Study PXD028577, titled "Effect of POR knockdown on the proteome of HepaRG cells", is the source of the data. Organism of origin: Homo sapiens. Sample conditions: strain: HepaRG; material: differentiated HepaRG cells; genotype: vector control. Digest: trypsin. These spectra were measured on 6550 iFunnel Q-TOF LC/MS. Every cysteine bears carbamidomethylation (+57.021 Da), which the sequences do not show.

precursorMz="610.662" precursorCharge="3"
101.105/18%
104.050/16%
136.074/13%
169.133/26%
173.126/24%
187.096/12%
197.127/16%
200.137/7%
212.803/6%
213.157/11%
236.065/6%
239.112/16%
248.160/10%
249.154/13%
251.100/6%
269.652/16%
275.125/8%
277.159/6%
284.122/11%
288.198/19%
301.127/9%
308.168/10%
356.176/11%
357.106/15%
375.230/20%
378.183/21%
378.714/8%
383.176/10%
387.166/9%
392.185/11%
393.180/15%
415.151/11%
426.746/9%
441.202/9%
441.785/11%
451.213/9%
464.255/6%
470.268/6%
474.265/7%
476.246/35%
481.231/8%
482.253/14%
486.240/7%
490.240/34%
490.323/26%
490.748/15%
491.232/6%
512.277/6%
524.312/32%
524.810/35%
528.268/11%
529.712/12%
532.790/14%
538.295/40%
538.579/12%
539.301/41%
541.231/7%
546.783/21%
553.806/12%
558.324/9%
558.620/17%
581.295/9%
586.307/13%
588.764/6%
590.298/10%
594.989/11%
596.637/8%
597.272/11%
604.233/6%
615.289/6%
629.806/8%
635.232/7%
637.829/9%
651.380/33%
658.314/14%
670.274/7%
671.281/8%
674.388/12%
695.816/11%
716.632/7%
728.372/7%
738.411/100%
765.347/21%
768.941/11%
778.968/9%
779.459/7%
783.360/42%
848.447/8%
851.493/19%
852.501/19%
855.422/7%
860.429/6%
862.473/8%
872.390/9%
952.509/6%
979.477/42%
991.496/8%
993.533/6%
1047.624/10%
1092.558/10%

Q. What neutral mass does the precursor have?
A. 1828.964 Da, which is the difference m/z − 1.00728 multiplied by 3.

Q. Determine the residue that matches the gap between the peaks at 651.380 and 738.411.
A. The two peaks differ by 87.031; this matches serine (S), residue mass 87.032.

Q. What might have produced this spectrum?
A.
- MYHHTIPVISLYSLR, confident

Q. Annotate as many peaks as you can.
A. {"738.411": "y6", "783.360": "b6", "979.477": "b8", "538.295": "y4", "524.810": "y9(2+)+i", "490.240": "b8(2+)", "651.380": "y5", "524.312": "y9(2+)", "765.347": "b6-18", "546.783": "b9(2+)", "375.230": "y3", "851.493": "y7", "852.501": "y7+i", "288.198": "y2", "269.652": "y4(2+)", "136.074": "Y immonium", "392.185": "b6(2+)", "383.176": "b6-18(2+)", "590.298": "b10(2+)", "1047.624": "y9", "1092.558": "b9", "581.295": "b10-18(2+)", "451.213": "internal SLYS", "637.829": "b11-18(2+)", "481.231": "b8-18(2+)", "728.372": "b12(2+)", "670.274": "b5"}

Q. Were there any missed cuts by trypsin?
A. No site was missed.

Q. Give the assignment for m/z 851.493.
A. Ion y7 is the peak at m/z 851.493: the last 7 residues (ISLYSLR), charge 1+.

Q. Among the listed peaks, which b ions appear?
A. b5, b6, b8, b9, b10 and b12.